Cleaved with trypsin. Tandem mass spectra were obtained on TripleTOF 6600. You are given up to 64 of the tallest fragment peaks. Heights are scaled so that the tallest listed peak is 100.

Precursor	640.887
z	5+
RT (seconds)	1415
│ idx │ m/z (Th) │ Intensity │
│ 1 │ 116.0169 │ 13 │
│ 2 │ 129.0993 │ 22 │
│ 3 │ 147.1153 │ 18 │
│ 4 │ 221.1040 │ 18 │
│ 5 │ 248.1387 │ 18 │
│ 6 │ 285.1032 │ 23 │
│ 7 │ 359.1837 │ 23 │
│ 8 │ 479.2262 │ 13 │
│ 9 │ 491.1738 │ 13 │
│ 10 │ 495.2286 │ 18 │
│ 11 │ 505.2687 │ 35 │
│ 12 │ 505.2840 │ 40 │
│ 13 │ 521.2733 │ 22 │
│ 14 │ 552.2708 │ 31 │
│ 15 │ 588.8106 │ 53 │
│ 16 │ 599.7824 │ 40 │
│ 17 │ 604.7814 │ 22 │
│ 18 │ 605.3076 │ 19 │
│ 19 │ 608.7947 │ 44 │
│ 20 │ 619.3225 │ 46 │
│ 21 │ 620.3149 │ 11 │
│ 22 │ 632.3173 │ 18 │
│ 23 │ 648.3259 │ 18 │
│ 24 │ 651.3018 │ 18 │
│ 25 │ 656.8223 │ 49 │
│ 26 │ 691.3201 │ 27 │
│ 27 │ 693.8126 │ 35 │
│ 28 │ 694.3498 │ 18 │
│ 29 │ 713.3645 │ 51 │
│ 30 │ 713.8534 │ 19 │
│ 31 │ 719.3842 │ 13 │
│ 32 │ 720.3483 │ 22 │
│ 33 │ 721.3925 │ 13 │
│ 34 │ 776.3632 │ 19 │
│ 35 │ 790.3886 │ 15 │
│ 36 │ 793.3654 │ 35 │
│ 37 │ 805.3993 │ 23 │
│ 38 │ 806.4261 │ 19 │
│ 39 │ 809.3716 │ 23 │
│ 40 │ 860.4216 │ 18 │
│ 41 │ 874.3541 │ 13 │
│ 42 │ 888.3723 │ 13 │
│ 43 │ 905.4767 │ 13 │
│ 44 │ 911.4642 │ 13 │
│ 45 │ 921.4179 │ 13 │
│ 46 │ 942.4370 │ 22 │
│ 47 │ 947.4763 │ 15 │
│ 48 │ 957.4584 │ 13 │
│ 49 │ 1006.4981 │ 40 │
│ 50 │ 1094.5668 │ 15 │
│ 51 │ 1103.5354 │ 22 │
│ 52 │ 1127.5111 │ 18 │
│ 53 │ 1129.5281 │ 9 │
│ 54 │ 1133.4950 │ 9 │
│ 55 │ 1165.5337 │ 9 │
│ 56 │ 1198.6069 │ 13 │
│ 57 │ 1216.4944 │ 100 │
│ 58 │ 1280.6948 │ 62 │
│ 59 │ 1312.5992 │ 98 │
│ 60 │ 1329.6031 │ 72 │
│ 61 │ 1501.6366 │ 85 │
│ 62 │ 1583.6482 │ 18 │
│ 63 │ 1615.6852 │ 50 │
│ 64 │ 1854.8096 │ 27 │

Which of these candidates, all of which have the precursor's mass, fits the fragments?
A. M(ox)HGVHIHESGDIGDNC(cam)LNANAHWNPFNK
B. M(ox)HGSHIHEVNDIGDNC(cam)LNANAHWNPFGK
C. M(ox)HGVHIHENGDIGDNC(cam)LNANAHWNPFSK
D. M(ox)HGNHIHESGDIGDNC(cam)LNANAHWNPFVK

It is A, M(ox)HGVHIHESGDIGDNC(cam)LNANAHWNPFNK.

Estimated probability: 98%
Annotated peaks:
147.12	y1
221.10	b2-CH4SO
285.10	b2
479.23	b8^2
505.28	y4
599.78	y10^2
619.32	y5
656.82	y11^2
693.81	b13^2
713.36	y12^2
793.37	y13^2
805.40	y6
888.37	b16^2
1216.49	b11
1312.60	y11
1329.60	b12
1501.64	b14
1615.69	b15
1854.81	y16-NH3